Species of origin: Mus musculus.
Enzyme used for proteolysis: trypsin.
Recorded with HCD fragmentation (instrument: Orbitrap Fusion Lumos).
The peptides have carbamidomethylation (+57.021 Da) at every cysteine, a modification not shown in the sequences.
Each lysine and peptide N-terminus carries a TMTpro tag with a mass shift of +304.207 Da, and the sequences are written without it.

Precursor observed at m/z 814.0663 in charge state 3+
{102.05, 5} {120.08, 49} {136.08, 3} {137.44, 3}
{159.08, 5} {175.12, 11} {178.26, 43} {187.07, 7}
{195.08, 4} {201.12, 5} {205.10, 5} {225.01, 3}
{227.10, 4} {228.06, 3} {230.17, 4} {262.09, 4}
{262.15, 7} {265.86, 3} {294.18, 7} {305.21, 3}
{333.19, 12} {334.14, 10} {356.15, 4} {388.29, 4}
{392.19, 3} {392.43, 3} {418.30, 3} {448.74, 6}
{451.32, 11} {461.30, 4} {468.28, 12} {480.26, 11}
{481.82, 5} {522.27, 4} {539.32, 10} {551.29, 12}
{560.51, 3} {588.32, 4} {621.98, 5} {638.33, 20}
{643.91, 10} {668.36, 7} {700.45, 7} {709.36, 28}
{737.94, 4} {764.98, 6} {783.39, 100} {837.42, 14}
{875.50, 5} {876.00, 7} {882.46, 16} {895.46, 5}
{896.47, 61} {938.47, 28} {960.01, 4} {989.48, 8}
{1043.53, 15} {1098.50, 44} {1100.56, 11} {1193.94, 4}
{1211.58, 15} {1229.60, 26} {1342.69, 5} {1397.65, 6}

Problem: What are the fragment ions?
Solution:
y1: 175.12
y2: 262.15
y3: 333.19
y4: 480.26
y5: 551.29
y6: 638.33
y7: 709.36
y8: 837.42
y9: 938.47
y10: 1098.50
y11: 1211.58
y13: 1397.65
b1: 468.28
b2: 539.32
b3: 668.36
b4: 783.39
b5: 896.47
b6: 1043.53
b7: 1100.56
b8: 1229.60
b9: 1342.69
AS internal: 159.08
GE internal: 187.07
FG internal: 205.10
CT internal: 262.09
FGE internal: 334.14
imm E: 102.05
imm F: 120.08
imm Y: 136.08
intact tag: 305.21

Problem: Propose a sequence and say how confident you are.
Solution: YAEDIFGEICTQASAFASR (0.99)

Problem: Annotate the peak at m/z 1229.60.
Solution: The peak at m/z 1229.60 is assigned to b8, which represents the first 8 residues (YAEDIFGE), charge 1+.

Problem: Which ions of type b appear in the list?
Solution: b1, b2, b3, b4, b5, b6, b7, b8 and b9.

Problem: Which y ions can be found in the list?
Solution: y1, y2, y3, y4, y5, y6, y7, y8, y9, y10, y11 and y13.